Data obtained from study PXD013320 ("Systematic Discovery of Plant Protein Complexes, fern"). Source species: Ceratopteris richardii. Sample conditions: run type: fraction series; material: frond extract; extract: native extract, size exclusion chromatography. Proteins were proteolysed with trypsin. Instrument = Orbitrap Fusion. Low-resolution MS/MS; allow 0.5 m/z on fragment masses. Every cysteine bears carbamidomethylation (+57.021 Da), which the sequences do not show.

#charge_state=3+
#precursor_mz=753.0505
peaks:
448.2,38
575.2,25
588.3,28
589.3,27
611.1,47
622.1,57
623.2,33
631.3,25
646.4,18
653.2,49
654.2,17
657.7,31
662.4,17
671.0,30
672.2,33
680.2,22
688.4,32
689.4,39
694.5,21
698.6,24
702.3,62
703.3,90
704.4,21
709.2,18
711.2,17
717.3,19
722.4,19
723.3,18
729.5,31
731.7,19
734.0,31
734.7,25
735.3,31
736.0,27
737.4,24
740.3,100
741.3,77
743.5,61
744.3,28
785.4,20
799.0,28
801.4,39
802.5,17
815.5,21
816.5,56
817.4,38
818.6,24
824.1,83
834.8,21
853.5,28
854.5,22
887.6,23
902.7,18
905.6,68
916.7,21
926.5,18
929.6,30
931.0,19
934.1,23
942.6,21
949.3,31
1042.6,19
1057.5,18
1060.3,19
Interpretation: KLPGEVIFEEYVLEYGTDR
Confidence in the match: 99%
Modified residues: none
Calculated mass: 2256.1314 Da
Error: -0.8 ppm
Protein: adenine phosphoribosyltransferase (KP509_06G020500, A0A8T2ULW9)
Observed mass: 2256.130 Da
Assignments: y4 = 448.2, y5 = 611.1, y6 = 740.3, y7 = 853.5, b7 = 737.4, b11 2+ = 653.2, b12 2+ = 703.3, b14 2+ = 824.1, b15 2+ = 905.6, b16 2+ = 934.1